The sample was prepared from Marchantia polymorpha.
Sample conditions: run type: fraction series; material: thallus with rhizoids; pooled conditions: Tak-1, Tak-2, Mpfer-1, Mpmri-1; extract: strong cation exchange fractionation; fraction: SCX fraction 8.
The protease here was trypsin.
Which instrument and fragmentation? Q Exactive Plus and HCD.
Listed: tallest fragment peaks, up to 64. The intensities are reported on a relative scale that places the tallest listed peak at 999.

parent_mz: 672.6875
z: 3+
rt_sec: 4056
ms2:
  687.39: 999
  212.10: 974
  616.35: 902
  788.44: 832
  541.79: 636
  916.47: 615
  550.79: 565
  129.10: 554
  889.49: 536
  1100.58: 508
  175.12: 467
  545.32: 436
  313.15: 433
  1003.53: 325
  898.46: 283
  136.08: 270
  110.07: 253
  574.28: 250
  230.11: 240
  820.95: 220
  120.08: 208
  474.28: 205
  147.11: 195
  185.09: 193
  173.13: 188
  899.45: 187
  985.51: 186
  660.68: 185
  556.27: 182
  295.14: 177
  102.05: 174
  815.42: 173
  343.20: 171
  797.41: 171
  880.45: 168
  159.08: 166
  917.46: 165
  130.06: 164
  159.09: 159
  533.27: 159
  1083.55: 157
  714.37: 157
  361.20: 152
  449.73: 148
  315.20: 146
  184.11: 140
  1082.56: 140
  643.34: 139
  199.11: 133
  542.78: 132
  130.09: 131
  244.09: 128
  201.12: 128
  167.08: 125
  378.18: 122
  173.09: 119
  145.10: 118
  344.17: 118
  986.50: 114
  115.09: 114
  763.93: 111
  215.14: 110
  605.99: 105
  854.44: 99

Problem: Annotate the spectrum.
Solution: y1 175.12, y2 361.20, y3 474.28, y4 545.32, y5 616.35, y6 687.39, y7 788.44, y8 889.49, y9 1003.53, y10 1100.58, y10 2+ 550.79, b2 159.08, b3 230.11, b4 343.20, b7 643.34, b8 714.37, b9 815.42, b10 916.47, y2-NH3 344.17, y9-H2O 985.51, y9-NH3 986.50, y10-H2O 1082.56, y10-NH3 1083.55, y10-H2O 2+ 541.79, b3-H2O 212.10, b9-H2O 797.41, b10-H2O 898.46, b10-NH3 899.45, b10-H2O 2+ 449.73, a4 315.20, int. AT-CO 145.10, int. AT 173.09, int. TP 199.11, int. GDA 244.09, int. TPN-H2O 295.14, int. TPN 313.15, int. PNTTAA 556.27, immonium W 159.09

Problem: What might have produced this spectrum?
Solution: ASALKGDATTPNTTAAALWR
Assignment confidence: high

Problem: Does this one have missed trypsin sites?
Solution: After K5; 1 in total.

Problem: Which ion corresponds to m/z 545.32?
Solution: Peak m/z 545.32 -> y4: the last 4 residues (ALWR), charge 1+.

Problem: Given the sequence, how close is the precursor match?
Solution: A theoretical m/z of 672.6885 puts the error at -1.5 ppm.

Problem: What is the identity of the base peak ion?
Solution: That peak, m/z 687.39, is y6: the last 6 residues (AAALWR), charge 1+.